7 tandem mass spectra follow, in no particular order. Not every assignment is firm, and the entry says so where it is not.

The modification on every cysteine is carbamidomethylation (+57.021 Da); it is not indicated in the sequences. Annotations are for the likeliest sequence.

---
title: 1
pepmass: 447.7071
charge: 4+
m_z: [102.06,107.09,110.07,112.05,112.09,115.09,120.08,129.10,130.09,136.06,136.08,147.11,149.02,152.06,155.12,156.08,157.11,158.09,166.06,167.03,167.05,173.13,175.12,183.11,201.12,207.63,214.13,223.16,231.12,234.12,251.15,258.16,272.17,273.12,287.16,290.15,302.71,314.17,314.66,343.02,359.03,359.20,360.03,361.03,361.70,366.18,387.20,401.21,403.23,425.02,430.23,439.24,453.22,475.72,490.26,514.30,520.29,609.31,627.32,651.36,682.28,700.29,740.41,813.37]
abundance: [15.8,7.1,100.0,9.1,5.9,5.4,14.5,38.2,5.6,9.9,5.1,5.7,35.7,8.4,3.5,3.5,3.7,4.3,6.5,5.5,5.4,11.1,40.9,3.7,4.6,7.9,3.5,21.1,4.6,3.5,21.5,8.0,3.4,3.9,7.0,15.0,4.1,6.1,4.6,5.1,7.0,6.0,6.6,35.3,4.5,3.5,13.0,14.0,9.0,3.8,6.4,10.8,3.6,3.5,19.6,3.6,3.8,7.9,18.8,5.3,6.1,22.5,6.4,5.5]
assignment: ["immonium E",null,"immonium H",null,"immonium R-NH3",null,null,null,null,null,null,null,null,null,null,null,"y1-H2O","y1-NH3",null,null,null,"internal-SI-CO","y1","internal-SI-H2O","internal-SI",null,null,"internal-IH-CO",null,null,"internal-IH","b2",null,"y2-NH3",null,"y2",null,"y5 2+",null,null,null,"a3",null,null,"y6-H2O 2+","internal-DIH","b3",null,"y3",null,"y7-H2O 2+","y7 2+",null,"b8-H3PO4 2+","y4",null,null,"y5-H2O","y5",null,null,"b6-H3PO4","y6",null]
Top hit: RTEES(ph)DIHIHSIDR [confident]
Intensity explained: 56%
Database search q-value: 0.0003
Species: Neurospora crassa
Precursor neutral mass: 1786.799 Da

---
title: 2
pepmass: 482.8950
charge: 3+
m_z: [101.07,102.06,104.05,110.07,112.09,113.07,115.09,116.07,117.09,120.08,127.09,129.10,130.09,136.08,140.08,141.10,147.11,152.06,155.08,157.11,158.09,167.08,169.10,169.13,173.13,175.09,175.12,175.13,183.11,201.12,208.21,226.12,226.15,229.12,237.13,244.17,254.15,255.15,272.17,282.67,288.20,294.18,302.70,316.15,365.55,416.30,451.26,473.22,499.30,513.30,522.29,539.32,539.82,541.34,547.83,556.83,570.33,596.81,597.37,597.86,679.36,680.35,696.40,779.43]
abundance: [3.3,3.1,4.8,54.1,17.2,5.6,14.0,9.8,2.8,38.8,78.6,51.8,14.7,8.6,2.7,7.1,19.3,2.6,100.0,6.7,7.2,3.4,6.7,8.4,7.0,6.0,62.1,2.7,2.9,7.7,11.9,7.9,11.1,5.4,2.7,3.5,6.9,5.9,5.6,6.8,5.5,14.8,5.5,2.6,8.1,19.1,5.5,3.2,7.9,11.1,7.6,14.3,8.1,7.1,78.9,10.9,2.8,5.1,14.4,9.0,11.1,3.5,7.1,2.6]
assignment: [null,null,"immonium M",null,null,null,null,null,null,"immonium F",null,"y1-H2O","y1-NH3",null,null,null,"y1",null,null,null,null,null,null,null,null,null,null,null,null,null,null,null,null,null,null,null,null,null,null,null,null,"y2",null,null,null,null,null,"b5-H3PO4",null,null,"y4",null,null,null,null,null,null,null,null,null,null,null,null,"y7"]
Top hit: SKS(ph)MGPGSLDIFK [tentative] or S(ph)KSMGPGSLDIFK [doubtful] or SKSMGPGS(ph)LDIFK [doubtful]
Species: Neurospora crassa
Precursor neutral mass: 1445.663 Da

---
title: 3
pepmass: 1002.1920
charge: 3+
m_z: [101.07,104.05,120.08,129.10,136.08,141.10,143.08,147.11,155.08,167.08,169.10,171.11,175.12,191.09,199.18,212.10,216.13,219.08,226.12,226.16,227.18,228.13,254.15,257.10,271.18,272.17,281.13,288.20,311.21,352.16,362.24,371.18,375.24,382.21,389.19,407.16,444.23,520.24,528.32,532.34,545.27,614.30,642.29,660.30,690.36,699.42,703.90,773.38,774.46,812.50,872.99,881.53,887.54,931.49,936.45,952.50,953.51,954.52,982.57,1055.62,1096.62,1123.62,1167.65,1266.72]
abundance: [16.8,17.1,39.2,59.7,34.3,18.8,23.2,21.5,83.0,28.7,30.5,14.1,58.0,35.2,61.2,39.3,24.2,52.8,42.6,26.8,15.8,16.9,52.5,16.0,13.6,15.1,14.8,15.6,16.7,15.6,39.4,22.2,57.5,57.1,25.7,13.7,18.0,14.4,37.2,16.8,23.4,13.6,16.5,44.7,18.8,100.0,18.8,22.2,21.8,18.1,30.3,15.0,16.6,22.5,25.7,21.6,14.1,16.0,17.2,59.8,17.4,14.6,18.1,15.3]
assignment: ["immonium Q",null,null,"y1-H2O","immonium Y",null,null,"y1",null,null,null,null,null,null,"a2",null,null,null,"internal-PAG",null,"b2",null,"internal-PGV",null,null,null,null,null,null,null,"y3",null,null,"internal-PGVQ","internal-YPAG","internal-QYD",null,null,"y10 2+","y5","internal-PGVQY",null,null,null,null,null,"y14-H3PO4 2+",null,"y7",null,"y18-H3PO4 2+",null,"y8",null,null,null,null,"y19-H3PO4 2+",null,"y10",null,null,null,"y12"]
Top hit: LLPGVQYDIYPAGIAS(ph)PNPALNQAVSKK [fairly confident]
Intensity explained: 38%
Species: Neurospora crassa
Precursor neutral mass: 3003.554 Da

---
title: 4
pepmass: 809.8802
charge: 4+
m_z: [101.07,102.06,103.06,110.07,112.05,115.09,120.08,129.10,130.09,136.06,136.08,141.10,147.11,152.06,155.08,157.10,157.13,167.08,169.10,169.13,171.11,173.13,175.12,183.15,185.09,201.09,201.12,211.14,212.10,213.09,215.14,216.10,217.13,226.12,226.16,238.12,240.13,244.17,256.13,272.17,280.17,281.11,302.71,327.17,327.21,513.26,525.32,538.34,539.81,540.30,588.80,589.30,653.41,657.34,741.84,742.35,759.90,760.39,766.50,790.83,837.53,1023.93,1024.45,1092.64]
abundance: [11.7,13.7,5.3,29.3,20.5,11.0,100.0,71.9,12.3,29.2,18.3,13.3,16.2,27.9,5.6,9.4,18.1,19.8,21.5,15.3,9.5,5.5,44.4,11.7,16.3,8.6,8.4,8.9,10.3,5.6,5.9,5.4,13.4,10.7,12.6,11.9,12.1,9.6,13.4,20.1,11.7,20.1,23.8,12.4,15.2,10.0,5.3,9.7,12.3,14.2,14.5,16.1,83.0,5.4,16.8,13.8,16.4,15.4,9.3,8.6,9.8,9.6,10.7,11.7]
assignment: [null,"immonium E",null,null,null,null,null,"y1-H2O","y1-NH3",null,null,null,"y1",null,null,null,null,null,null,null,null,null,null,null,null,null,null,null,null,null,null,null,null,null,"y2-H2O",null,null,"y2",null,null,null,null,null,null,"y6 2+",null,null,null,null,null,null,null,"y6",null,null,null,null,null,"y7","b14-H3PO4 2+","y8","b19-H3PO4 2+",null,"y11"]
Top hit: NS(ph)M(ox)RPATESREGS(ph)VPNSPAPSAALPVGRPK [doubtful] or NS(ph)M(ox)RPATES(ph)REGSVPNSPAPSAALPVGRPK [doubtful] or NSM(ox)RPATES(ph)REGS(ph)VPNSPAPSAALPVGRPK [doubtful] or NS(ph)M(ox)RPAT(ph)ESREGSVPNSPAPSAALPVGRPK [doubtful]
Precursor neutral mass: 3235.492 Da

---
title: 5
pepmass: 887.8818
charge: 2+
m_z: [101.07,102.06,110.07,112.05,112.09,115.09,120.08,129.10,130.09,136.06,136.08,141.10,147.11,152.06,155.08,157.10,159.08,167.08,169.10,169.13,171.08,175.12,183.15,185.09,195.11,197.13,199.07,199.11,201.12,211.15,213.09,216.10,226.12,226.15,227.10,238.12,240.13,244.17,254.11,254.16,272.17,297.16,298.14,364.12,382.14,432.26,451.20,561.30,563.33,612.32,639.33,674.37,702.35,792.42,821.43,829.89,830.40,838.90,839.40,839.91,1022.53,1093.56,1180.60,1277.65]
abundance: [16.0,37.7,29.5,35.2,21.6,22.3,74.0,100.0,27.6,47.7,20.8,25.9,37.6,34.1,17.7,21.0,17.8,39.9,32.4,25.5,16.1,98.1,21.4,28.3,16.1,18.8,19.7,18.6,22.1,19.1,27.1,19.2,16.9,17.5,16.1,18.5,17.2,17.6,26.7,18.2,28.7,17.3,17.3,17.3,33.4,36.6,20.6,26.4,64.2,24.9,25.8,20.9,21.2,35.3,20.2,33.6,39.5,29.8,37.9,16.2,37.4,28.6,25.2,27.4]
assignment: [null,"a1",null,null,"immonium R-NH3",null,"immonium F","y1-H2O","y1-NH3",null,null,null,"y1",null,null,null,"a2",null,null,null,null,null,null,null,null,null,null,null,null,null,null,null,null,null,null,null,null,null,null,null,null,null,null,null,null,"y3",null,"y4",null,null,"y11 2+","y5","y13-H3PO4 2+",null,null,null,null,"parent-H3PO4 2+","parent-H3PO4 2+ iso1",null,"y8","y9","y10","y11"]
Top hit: EGSGS(ph)PSASNFLEREK [fairly confident] or EGS(ph)GSPSASNFLEREK [doubtful]
Intensity explained: 34%
Species: Neurospora crassa
Precursor neutral mass: 1773.749 Da

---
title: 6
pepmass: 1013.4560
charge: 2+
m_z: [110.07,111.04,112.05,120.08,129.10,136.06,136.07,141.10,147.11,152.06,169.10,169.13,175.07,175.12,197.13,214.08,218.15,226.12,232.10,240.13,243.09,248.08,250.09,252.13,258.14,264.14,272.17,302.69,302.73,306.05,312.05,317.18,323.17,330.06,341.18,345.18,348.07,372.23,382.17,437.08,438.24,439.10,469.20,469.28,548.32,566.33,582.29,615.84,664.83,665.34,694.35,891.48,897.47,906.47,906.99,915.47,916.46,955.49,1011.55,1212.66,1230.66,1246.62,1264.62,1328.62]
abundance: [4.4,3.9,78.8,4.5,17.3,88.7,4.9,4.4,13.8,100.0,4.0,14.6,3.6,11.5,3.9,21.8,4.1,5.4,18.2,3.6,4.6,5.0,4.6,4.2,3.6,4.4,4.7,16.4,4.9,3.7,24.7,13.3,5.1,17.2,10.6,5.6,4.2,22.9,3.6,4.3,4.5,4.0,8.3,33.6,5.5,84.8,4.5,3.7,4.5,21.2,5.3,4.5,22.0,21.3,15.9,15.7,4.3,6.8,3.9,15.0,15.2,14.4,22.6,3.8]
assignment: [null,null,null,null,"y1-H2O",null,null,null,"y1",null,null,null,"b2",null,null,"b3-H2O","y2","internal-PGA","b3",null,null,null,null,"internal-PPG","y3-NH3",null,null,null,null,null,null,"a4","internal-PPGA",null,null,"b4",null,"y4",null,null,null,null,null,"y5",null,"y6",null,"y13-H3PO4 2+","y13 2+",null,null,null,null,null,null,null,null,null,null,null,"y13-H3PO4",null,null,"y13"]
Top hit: SSGLSS(ph)VPASRPSS(ph)PPPGAK [tentative] or SSGLS(ph)SVPASRPSS(ph)PPPGAK [doubtful] or SSGLSS(ph)VPASRPS(ph)SPPPGAK [doubtful] or SSGLS(ph)SVPASRPS(ph)SPPPGAK [doubtful]
Species: Neurospora crassa
Precursor neutral mass: 2024.897 Da

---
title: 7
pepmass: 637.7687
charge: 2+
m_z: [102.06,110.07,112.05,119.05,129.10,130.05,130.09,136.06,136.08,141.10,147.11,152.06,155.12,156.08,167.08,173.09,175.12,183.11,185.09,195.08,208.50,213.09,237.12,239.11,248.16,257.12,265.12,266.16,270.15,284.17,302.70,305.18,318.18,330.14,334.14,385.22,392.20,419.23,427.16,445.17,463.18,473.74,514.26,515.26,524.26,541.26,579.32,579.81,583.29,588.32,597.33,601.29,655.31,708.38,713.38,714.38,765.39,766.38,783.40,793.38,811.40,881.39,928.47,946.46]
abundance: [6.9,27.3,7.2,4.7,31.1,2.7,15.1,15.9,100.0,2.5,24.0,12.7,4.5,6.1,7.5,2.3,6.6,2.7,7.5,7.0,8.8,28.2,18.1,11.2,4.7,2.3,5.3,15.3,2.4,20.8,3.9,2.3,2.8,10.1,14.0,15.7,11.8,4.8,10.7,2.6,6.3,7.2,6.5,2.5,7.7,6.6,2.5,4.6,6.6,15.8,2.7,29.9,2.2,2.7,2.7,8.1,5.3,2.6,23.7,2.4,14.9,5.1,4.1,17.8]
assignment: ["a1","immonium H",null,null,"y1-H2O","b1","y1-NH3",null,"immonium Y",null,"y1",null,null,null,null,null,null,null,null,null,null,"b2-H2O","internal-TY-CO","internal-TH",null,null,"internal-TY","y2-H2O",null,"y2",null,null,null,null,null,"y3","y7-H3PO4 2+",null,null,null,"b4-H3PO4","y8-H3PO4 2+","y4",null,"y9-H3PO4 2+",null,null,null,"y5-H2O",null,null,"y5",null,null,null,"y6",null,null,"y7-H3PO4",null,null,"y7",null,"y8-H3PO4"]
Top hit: (ac)-STYS(ph)LSETHK [confident]
Intensity explained: 66%
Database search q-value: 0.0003
Species: Neurospora crassa
Precursor neutral mass: 1273.523 Da

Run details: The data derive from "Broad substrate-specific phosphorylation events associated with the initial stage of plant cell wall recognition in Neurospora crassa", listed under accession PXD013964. The biological source of the sample is Neurospora crassa. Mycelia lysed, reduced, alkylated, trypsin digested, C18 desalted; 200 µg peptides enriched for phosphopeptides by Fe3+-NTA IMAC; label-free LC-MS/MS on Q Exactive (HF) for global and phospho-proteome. Protease for the digest: trypsin.